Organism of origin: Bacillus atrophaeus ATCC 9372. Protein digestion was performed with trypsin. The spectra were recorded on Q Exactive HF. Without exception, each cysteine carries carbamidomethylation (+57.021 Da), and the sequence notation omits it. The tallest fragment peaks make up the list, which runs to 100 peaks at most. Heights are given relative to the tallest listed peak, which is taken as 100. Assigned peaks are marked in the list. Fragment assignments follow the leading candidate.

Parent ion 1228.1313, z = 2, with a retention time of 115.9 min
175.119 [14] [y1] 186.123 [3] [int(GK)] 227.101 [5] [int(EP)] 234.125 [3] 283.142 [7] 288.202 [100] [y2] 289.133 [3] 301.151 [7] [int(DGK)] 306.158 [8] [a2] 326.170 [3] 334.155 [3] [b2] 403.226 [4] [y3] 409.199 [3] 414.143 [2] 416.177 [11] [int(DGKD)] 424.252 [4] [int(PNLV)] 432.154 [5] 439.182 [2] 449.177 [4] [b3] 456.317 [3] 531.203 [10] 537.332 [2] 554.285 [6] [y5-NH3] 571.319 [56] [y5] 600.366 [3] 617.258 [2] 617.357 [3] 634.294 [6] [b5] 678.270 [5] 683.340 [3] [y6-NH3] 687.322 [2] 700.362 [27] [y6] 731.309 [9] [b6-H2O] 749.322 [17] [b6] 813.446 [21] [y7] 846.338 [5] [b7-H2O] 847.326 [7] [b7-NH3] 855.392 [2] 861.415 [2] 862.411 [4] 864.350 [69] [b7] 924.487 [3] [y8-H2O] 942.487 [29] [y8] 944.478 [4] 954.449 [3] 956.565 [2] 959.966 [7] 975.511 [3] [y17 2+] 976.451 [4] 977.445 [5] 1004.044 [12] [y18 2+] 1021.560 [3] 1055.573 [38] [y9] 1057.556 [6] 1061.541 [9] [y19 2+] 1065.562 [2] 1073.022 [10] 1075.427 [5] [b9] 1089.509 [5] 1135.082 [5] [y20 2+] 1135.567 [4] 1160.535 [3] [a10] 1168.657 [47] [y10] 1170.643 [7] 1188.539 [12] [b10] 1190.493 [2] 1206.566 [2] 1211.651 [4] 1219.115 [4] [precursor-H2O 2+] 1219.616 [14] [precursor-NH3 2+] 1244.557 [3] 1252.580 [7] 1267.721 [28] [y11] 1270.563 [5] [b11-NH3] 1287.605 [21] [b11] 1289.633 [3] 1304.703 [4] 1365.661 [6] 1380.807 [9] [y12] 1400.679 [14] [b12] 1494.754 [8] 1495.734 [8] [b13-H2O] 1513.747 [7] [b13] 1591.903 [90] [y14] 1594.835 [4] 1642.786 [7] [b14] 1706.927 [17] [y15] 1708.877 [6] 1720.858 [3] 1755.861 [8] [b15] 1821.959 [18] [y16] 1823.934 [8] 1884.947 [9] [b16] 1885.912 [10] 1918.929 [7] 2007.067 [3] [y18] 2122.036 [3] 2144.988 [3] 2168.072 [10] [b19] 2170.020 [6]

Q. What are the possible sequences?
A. WFDGKDDPNLVILEIEPADIR [99%]